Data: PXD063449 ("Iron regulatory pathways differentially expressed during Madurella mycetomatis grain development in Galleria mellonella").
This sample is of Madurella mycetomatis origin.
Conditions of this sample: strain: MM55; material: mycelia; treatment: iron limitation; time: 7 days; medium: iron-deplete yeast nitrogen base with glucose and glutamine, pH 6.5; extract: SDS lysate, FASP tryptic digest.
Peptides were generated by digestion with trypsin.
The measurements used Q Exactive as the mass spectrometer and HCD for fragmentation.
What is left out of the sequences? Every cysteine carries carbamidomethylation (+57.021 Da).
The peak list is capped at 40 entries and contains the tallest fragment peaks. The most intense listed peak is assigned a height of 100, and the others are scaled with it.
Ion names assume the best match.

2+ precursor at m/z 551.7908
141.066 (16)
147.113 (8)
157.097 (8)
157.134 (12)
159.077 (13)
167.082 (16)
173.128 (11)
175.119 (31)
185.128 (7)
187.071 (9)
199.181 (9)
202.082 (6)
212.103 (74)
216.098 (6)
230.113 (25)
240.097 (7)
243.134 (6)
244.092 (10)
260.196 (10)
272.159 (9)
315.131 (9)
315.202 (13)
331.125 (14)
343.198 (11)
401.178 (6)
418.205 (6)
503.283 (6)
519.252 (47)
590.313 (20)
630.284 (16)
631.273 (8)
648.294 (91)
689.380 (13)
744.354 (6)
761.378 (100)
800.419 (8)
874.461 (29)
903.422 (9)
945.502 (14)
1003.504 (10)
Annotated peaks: y1 (147.113), y2 (260.196), y4 (503.283), y5 (590.313), y6 (689.380), y9 (1003.504), b2 (157.097), y7-NH3 (800.419)
Candidate sequences: {"VGEQVSNELK": "90%"}
Molecular formula: C46H79N13O18; Monoisotopic mass: 1101.5666 Da; Bonds covered: 7 of 9; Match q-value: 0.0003; Protein match: Flavonol synthase/flavanone 3-hydroxylase (MMYC01_201844, A0A175WG19); Protein positions: 366-375; Taxon: Madurella mycetomatis; Measured neutral mass: 1101.567 Da; Order taken from the database: E3-Q4, N7-E8